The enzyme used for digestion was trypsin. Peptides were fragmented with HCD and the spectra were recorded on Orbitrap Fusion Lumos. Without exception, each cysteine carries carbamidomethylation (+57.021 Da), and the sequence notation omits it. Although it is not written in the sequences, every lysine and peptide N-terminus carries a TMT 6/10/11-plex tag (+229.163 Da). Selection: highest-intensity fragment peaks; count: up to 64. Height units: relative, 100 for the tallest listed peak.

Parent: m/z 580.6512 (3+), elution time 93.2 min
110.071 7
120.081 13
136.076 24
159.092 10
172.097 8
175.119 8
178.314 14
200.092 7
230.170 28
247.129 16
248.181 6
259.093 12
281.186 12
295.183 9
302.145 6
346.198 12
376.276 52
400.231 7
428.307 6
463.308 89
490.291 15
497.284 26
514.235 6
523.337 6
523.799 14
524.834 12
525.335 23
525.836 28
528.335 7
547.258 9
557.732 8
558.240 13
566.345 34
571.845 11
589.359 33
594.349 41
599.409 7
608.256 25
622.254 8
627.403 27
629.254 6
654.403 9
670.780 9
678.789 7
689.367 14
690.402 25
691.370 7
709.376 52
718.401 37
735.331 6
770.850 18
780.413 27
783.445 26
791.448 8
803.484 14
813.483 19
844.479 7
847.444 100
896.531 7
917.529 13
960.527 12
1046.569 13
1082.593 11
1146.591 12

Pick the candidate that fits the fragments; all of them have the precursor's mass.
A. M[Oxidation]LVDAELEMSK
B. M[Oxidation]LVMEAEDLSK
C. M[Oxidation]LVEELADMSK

Best fit: C
Looking at matched b and y ions, we get 6 for A, 4 for B and 11 for C.

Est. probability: 99%
Ion assignments:
y1	376.276
y2	463.308
y3	594.349
y4	709.376
y5	780.413
b2	490.291
b3	589.359
b4	718.401
b5	847.444
b6	960.527
b8	1146.591
y4-H2O	691.370
b4-CH4SO	654.403
b5-CH4SO	783.445
b6-CH4SO	896.531
b8-CH4SO	1082.593
a4	690.402
int EE	259.093
tag ion	230.170